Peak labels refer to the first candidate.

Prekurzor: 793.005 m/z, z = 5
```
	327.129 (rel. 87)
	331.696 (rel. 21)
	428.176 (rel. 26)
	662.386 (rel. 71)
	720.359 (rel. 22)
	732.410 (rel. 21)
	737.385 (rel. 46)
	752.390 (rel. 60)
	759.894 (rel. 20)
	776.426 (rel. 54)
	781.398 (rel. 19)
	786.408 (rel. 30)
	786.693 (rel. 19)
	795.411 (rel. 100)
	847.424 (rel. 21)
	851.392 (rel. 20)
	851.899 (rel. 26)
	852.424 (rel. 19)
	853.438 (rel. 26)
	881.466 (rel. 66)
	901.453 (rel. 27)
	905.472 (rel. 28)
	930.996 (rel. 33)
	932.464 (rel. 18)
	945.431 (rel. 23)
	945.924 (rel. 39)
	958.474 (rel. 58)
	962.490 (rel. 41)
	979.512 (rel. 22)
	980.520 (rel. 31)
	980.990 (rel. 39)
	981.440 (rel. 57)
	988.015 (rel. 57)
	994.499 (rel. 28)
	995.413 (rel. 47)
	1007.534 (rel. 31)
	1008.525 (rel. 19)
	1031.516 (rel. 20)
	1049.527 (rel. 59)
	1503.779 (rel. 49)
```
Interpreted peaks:
* 795.411 = b16²⁺
* 327.129 = internal PND
* 662.386 = y6
* 752.390 = y14²⁺
* 1049.527 = y10
* 958.474 = b19²⁺
* 988.015 = y19²⁺
* 776.426 = y7
* 1503.779 = y14
* 737.385 = b7
* 962.490 = y9
* 930.996 = y18²⁺
* 786.408 = b16-H2O²⁺
* 905.472 = b9
* 720.359 = b7-NH3
* 979.512 = y19-NH3²⁺
* 331.696 = y6²⁺
* 1031.516 = y10-H2O
* 759.894 = b15²⁺
* 852.424 = b26³⁺
Best match: TTSTFKAPASKPETAAPNDANGTAKPPFLSGENPFATVK (0.90)
Mods: none
Formula: C176H274N46O58
Calculated mass: 3959.9905 Da
Bonds covered: 13 of 38
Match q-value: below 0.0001

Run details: Derived from Homo sapiens. The digestion used trypsin. The measurements used Q Exactive HF-X as the mass spectrometer and HCD for fragmentation.